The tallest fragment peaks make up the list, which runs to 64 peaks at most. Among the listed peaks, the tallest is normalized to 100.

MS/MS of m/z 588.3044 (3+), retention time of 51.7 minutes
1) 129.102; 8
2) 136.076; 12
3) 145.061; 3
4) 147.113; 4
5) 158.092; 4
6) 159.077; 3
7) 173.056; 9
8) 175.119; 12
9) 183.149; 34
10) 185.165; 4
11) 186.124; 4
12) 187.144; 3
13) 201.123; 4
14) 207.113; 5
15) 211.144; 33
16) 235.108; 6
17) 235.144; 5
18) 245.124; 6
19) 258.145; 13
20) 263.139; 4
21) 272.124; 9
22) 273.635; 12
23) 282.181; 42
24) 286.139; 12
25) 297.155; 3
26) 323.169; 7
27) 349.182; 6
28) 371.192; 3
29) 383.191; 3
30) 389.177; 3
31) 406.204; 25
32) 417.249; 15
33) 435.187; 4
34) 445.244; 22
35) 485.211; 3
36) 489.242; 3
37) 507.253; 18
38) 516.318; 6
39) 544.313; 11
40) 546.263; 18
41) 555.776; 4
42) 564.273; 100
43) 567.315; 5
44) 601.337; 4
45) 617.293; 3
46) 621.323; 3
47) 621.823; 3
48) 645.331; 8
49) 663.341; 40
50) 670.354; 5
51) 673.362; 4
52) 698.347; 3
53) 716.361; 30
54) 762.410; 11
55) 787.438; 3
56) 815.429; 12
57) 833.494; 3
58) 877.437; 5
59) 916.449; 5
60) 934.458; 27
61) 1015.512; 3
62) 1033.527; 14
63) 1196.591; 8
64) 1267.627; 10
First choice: DGIPLAYVGDVVGTGSSR
Reliability: very high, 99%
Chemical formula: C76H123N21O27; Theoretical neutral mass: 1761.8897 Da; Mass error: +0.9 ppm; Share of listed intensity explained: 84%; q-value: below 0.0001; Protein: Aconitate hydratase B (acnB, B6EL27); Residues: 229-246; Protein's organism: Aliivibrio salmonicida; Observed mass: 1761.891 Da; Order not shown by the fragments: D1-G2
Assigned peaks: 136.08 [Y immonium], 145.06 [a2+], 158.09 [y1-NH3+], 159.08 [internal GT], 173.06 [b2+], 175.12 [y1+], 183.15 [internal IP-CO], 207.11 [internal AY-CO], 211.14 [internal IP], 235.11 [internal AY], 235.14 [internal YV-CO], 245.12 [y2-NH3+], 258.15 [a3+], 263.14 [internal YV], 272.12 [internal VGD], 273.64 [y6-H2O++], 282.18 [internal PLA], 286.14 [b3+], 323.17 [y7-H2O++], 349.18 [y3+], 371.19 [internal VGDV], 383.19 [b4+], 389.18 [y4-NH3+], 406.20 [y4+], 435.19 [internal YVGD], 445.24 [internal PLAY], 489.24 [y5-H2O+], 507.25 [y5+], 544.31 [internal PLAYV], 546.26 [y6-H2O+], 564.27 [y6+], 567.32 [b6+], 601.34 [internal PLAYVG], 645.33 [y7-H2O+], 663.34 [y7+], 762.41 [y8+], 815.43 [y17-H2O++], 877.44 [y9+], 916.45 [y10-H2O+], 934.46 [y10+], 1015.51 [y11-H2O+], 1033.53 [y11+], 1196.59 [y12+], 1267.63 [y13+]

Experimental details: The analysed material came from Aliivibrio salmonicida LFI1238. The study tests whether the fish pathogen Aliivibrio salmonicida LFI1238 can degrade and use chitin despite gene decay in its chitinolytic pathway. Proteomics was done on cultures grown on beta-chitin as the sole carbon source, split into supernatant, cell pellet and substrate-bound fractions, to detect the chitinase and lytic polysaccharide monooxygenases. Recorded for this sample: strain: LFI1238; medium: minimal medium with 1% beta-chitin as sole carbon source; time: mid-exponential phase. For digestion, trypsin was used. Spectra were recorded on Q Exactive using HCD fragmentation.